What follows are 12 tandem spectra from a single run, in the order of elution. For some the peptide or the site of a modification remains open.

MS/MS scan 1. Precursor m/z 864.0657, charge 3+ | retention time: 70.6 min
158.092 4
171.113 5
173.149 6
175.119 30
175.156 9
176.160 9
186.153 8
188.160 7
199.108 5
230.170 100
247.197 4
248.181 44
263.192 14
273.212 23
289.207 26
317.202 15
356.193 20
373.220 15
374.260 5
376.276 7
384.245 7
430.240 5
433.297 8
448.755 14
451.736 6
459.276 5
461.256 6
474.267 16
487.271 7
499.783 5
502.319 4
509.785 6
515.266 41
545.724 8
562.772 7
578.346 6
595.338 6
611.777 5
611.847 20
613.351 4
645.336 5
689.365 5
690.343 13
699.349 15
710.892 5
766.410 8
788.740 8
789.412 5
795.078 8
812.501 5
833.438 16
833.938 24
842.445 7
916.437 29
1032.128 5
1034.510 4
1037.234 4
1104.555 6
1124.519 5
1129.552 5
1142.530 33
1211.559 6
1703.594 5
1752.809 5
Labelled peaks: 158.09: y1-NH3 | 175.12: y1 | 230.17: whole tag | 289.21: a1 | 317.20: b1 | 356.19: y3-NH3 | 373.22: y3 | 474.27: y4 | 515.27: b3-CH4SO | 690.34: y6 | 833.44: y13-H3PO4++ | 833.94: y13-H3PO4++ isotope | 916.44: y8 | 1124.52: y10-H2O | 1142.53: y10 | 1211.56: y11-H3PO4
Rank 1: [TMT6plex]-SM[Oxidation]DM[Oxidation]TPK[TMT6plex]S[Phospho]PEPESETPTR [0.75] / [TMT6plex]-SM[Oxidation]DM[Oxidation]T[Phospho]PK[TMT6plex]SPEPESETPTR [0.25]
Localization is not certain.

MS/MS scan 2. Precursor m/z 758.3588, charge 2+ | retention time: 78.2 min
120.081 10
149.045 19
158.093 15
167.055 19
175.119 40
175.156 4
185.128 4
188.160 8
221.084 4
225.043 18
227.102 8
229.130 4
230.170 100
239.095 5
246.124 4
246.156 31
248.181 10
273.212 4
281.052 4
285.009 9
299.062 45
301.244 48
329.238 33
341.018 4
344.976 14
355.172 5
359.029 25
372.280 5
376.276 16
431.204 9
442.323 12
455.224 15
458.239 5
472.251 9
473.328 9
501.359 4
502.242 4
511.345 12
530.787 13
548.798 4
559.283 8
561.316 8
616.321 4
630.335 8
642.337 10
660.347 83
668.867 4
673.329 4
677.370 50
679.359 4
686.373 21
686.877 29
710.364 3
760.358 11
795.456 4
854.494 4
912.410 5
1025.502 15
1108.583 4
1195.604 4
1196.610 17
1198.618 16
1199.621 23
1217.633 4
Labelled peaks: 158.09: y1-NH3 | 175.12: y1 | 229.13: y2-NH3 | 230.17: whole tag | 246.16: y2 | 301.24: a1 | 329.24: b1 | 442.32: b2 | 455.22: y4-NH3 | 472.25: y4 | 511.35: b3-H3PO4 | 559.28: y5 | 673.33: y6 | 760.36: y7
Rank 1: [TMT6plex]-VLS[Phospho]M[Oxidation]SNSPEAR [0.99]
Elemental formula: C56[13C]4H104N16[15N]O24PS
Precursor error: +1.8 ppm
Intensity explained: 36%

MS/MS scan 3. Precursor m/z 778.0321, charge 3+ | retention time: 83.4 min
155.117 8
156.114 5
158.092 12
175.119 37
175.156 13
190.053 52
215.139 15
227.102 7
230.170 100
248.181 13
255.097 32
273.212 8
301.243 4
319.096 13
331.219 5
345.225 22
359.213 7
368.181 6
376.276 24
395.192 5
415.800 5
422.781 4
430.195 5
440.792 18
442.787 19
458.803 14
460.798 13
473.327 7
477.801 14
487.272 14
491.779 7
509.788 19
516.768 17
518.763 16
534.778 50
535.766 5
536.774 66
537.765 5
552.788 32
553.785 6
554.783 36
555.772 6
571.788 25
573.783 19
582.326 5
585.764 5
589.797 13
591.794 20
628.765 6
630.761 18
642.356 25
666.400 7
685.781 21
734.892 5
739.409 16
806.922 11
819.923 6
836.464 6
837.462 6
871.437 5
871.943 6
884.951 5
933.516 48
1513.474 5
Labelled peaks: 158.09: y1-NH3 | 175.12: y1 | 190.05: b1 | 255.10: b2-CH4SO | 319.10: b2 | 345.23: y3 | 368.18: b3-CH4SO | 395.19: int. PPAE | 642.36: y6 | 739.41: y7 | 836.46: y8 | 933.52: y9
Rank 1: [Acetyl]-M[Oxidation]ELES[Phospho]TSNGRRPPPPAEIGR [0.35] / [Acetyl]-M[Oxidation]ELESTS[Phospho]NGRRPPPPAEIGR [0.30] / [Acetyl]-M[Oxidation]ELEST[Phospho]SNGRRPPPPAEIGR [0.25]
Localization is not certain.

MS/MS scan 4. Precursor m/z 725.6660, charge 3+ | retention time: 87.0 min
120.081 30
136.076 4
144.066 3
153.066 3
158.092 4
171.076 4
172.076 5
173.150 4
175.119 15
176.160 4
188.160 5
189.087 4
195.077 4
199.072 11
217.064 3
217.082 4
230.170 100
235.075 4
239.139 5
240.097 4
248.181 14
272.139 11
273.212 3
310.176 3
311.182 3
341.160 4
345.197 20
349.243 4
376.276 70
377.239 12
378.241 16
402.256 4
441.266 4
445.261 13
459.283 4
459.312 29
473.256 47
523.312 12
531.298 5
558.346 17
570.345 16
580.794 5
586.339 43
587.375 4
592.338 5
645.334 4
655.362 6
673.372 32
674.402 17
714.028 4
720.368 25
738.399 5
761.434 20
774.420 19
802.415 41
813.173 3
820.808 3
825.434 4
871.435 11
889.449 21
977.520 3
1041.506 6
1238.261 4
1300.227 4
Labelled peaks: 120.08: F immonium | 189.09: int. SE-CO | 199.07: int. SE-H2O | 217.06: int. SM[Oxidation]-H2O | 217.08: int. SE | 230.17: whole tag | 235.08: int. SM[Oxidation] | 345.20: b1 | 376.28: y1 | 445.26: a2 | 459.31: y2-CH4SO | 473.26: b2 | 523.31: y2 | 558.35: a3 | 586.34: b3 | 587.38: y3-CH4SO | 655.36: b4-H2O | 673.37: b4 | 674.40: y4-CH4SO | 738.40: y4 | 761.43: y5-CH4SO | 774.42: a5 | 802.42: b5 | 825.43: y5 | 871.44: b6-H2O | 889.45: b6
Rank 1: [TMT6plex]-DQLSESM[Oxidation]S[Phospho]FSSQM[Oxidation]K[TMT6plex] [0.90] / [TMT6plex]-DQLSESM[Oxidation]SFS[Phospho]SQM[Oxidation]K[TMT6plex] [0.05]
Localization is not certain.
Elemental formula: C81[13C]8H146N19[15N]2O35PS2
Precursor error: +3.8 ppm
Intensity explained: 72%

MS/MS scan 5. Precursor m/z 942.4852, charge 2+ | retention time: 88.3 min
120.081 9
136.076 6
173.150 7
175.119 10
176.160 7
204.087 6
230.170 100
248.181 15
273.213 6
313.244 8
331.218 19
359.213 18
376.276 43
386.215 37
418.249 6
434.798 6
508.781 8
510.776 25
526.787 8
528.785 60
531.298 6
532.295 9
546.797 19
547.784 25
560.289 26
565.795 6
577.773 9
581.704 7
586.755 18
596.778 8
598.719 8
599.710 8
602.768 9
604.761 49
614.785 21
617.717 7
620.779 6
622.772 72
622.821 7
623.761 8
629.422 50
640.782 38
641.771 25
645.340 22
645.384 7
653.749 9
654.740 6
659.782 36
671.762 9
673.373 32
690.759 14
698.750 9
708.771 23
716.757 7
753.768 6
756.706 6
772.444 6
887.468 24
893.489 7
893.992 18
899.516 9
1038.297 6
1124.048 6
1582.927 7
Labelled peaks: 230.17: whole tag | 331.22: a1 | 359.21: b1 | 376.28: y1 | 418.25: a2 | 532.30: a3 | 560.29: b3 | 629.42: y4 | 673.37: b4 | 772.44: b5 | 887.47: b6 | 893.49: precursor-H3PO4++ | 899.52: y8-H3PO4
Rank 1: [TMT6plex]-ESNIVDGSGS[Phospho]PGVK[TMT6plex] [0.70] / [TMT6plex]-ESNIVDGS[Phospho]GSPGVK[TMT6plex] [0.25]
Localization is not certain.

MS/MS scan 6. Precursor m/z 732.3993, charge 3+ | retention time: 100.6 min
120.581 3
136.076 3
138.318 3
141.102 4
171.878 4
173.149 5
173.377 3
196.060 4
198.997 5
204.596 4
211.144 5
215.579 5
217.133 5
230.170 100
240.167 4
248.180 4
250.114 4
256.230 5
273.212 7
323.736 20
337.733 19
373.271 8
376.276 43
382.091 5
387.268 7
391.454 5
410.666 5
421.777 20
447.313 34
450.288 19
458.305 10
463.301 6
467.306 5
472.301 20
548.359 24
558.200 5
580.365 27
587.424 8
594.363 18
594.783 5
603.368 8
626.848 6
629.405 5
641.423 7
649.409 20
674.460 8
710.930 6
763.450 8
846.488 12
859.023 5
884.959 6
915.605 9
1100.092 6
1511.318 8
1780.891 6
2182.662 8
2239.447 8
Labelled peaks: 230.17: whole tag | 337.73: b2++ | 376.28: y1 | 387.27: b3++ | 421.78: b4-H3PO4++ | 447.31: y2 | 472.30: b5-H3PO4++ | 548.36: y3 | 587.42: b1 | 594.36: b7-H3PO4++ | 649.41: y4 | 674.46: b2 | 763.45: y5 | 846.49: y6-CH4SO
Rank 1: [TMT6plex]-K[TMT6plex]SVS[Phospho]TPFM[Oxidation]NTTAK[TMT6plex] [0.85] / [TMT6plex]-K[TMT6plex]SVST[Phospho]PFM[Oxidation]NTTAK[TMT6plex] [0.10]
Localization is not certain.
Elemental formula: C85[13C]12H163N19[15N]3O30PS
Precursor error: +3.8 ppm
Intensity explained: 54%

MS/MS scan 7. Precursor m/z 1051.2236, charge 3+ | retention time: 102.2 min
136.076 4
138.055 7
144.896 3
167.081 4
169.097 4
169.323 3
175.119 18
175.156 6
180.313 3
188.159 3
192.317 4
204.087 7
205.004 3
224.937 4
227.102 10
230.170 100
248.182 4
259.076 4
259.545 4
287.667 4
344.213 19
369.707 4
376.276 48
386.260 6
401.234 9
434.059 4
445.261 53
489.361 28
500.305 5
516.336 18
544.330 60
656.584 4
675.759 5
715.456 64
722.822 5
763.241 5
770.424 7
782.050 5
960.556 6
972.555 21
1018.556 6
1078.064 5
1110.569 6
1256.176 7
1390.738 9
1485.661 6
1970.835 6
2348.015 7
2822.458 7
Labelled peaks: 169.10: int. AP | 227.10: int. PE | 230.17: whole tag | 344.21: b1 | 376.28: y1 | 445.26: b2 | 489.36: y2 | 516.34: a3 | 544.33: b3 | 715.46: y4 | 770.42: b5 | 960.56: y7 | 972.56: y14++ | 1018.56: precursor-H3PO4+++ | 1110.57: b8-H3PO4 | 1390.74: y11
Rank 1: [TMT6plex]-NTVPEQET[Phospho]PK[TMT6plex]VATEESSAPEIK[TMT6plex] [0.90]
Elemental formula: C125[13C]12H227N29[15N]3O49P
Precursor error: +5.8 ppm
Intensity explained: 73%

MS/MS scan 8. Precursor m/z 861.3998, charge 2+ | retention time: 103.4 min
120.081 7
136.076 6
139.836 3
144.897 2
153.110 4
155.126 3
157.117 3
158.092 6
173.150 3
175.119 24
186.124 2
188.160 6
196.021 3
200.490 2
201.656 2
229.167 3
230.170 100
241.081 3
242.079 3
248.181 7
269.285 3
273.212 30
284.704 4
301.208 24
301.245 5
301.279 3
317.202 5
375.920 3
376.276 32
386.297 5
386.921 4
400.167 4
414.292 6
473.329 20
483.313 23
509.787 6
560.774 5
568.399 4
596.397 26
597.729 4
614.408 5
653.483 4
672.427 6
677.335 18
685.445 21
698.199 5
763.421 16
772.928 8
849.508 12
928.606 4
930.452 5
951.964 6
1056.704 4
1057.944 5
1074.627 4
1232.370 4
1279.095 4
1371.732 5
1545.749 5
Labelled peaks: 136.08: Y immonium | 158.09: y1-NH3 | 175.12: y1 | 230.17: whole tag | 273.21: a1 | 301.21: b1 | 386.30: a2 | 414.29: b2 | 483.31: b3-H3PO4 | 596.40: b4-H3PO4 | 677.34: y5 | 930.45: y8-H3PO4
Rank 1: [TMT6plex]-AIS[Phospho]LPSS[Phospho]PQNYR [0.80] / [TMT6plex]-AIS[Phospho]LPS[Phospho]SPQNYR [0.10]
Localization is not certain.

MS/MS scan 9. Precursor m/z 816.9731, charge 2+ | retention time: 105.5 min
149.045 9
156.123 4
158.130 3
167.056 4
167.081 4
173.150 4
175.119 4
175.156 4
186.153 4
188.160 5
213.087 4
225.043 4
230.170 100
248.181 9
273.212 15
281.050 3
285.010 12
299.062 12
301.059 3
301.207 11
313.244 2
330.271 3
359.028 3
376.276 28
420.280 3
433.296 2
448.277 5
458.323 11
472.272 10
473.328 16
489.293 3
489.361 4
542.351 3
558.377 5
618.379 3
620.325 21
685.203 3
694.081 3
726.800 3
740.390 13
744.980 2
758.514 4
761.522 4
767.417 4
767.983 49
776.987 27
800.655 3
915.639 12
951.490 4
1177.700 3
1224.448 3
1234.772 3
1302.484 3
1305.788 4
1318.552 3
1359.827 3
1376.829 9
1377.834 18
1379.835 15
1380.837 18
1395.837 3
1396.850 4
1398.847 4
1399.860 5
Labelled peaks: 230.17: whole tag | 273.21: a1 | 301.21: b1 | 376.28: y1 | 420.28: a2 | 448.28: b2 | 458.32: y4-H3PO4++ | 489.29: b5++ | 489.36: y2 | 558.38: y3-H3PO4 | 620.33: b4 | 767.98: precursor-H3PO4++ | 915.64: y4-H3PO4
Rank 1: [TMT6plex]-AFGDK[TMT6plex]S[Phospho]LK[TMT6plex] [0.99]
Elemental formula: C63[13C]12H125N13[15N]3O21P
Precursor error: +3.7 ppm
Intensity explained: 47%

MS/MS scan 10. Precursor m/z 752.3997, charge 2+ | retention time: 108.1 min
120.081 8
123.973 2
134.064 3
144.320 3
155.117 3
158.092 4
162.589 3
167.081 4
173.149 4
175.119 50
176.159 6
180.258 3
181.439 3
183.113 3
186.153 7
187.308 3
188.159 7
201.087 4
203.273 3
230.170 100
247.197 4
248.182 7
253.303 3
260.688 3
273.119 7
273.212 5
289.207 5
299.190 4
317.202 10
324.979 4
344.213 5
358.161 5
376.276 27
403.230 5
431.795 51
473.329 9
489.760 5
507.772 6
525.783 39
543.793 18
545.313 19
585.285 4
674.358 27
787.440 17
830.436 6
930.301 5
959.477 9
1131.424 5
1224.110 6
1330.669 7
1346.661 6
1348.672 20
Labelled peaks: 158.09: y1-NH3 | 175.12: y1 | 230.17: whole tag | 273.12: y2-NH3 | 289.21: a1 | 317.20: b1 | 358.16: int. IDE | 403.23: y3 | 545.31: b3 | 674.36: b4 | 787.44: b5 | 830.44: y7 | 959.48: y8
Rank 1: [TMT6plex]-SIDEINAELDR [0.99]
Elemental formula: C60[13C]4H107N16[15N]O24
Precursor error: +4.6 ppm
Intensity explained: 46%

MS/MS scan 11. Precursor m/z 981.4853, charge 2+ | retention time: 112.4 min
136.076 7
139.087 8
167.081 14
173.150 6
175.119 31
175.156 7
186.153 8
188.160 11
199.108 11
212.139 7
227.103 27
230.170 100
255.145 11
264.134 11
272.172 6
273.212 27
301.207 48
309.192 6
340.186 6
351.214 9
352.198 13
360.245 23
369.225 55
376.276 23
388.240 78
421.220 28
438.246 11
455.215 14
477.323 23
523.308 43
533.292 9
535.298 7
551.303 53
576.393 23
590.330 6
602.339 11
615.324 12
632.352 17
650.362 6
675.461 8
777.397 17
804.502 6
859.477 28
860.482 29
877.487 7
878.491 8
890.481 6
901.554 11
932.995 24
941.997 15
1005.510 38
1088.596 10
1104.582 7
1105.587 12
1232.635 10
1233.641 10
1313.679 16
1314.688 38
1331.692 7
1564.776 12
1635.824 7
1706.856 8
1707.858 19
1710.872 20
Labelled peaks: 136.08: Y immonium | 175.12: y1 | 199.11: int. PE-CO | 227.10: int. PE | 230.17: whole tag | 255.15: y2-NH3 | 272.17: y2 | 273.21: a1 | 301.21: b1 | 340.19: int. PEI | 351.21: y3-H2O | 352.20: y3-NH3 | 360.25: a2 | 369.23: y3 | 388.24: b2 | 438.25: y4-H3PO4 | 455.22: int. PEID | 523.31: a3 | 533.29: b3-H2O | 535.30: y5-H3PO4 | 551.30: b3 | 632.35: y6-H3PO4 | 777.40: b5 | 859.48: y8-H3PO4 | 860.48: y8-H3PO4 isotope | 890.48: b6 | 1005.51: b7 | 1104.58: b8 | 1232.64: b9 | 1233.64: b9 isotope | 1313.68: y12-H3PO4
Rank 1: [TMT6plex]-ASYPEIDVQPPS[Phospho]PPR [0.99]
Elemental formula: C82[13C]4H134N20[15N]O29P
Precursor error: +3.2 ppm
Intensity explained: 65%

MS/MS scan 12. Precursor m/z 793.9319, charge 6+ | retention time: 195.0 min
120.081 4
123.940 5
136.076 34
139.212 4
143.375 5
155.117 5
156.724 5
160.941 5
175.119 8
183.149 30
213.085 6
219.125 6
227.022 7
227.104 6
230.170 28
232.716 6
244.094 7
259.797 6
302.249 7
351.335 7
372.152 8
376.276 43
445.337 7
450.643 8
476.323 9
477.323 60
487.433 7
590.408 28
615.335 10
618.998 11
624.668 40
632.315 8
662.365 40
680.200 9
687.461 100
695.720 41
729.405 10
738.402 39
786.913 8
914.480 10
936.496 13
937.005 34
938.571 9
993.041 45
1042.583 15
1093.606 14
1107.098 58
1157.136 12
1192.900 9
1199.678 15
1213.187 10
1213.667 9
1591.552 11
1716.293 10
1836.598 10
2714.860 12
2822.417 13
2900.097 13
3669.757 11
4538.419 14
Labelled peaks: 120.08: F immonium | 136.08: Y immonium | 230.17: whole tag | 244.09: int. NE | 372.15: int. NEQ | 376.28: y1 | 477.32: y2 | 590.41: y3 | 624.67: b15+++ | 662.37: b16+++ | 687.46: y4 | 738.40: b18+++ | 936.50: b15++ | 993.04: b16++ | 1042.58: b17++ | 1107.10: b18++
Rank 1: [TMT6plex]-RAQEAVVNGRPFSETLVEVLYNINEQLQTDDVDVPLTK[TMT6plex] [0.60]

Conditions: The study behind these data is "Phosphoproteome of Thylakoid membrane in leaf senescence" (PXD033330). The material is from Arabidopsis thaliana. Thylakoid membrane proteins digested, TMT 6-plex labelled, mid-pH RPLC fractionated (24 concatenated fractions, 12 combined for Fe3+-NTA IMAC phosphopeptide enrichment); nanoLC (100 cm C18, 240 min gradient) Q Exactive HCD data-dependent acquisition. Sample details: material: leaf thylakoid membrane; extract: phosphopeptides (Fe3+-NTA IMAC enrichment); fraction: 03. The protein sample was treated with trypsin for digestion. Mass spectrometer: Q Exactive.